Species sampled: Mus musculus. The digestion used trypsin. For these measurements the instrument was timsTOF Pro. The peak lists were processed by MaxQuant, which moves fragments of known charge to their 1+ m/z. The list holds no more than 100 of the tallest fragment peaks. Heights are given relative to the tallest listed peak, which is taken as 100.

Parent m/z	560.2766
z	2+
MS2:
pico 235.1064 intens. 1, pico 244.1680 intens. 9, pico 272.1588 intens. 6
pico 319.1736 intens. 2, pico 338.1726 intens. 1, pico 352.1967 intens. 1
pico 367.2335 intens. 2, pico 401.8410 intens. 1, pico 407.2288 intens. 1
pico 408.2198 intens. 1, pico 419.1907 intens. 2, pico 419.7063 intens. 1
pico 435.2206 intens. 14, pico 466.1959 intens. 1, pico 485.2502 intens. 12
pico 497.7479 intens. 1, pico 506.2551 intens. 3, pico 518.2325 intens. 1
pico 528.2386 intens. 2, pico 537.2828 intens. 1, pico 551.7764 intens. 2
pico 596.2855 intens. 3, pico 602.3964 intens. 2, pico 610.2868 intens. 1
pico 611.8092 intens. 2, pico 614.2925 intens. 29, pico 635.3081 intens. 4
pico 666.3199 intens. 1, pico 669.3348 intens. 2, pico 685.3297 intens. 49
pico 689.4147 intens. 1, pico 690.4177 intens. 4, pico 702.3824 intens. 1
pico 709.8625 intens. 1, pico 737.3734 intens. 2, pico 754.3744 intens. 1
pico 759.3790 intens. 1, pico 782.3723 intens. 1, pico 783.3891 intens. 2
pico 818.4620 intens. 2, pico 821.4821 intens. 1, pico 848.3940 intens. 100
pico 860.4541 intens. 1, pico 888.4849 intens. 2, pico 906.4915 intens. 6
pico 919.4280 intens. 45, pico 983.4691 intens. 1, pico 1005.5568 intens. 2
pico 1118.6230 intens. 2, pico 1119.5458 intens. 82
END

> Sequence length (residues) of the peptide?
Length: 8 residues.

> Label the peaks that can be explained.
485.25 y(3) +FYR | 614.29 y(4) +E | 685.33 y(5) +A | 848.39 y(6) +Y | 919.43 y(7) +A | 272.16 b(2) +K[Lactyl]A | 435.22 b(3) +Y | 506.26 b(4) +A | 635.31 b(5) +E | 782.37 b(6) +F | 596.29 y(4)-H2O | 244.17 a(2) | 407.23 a(3) | 754.37 a(6) | 1119.55 parent | 235.11 internal AY

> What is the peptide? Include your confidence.
K[Lactyl]AYAEFYR - good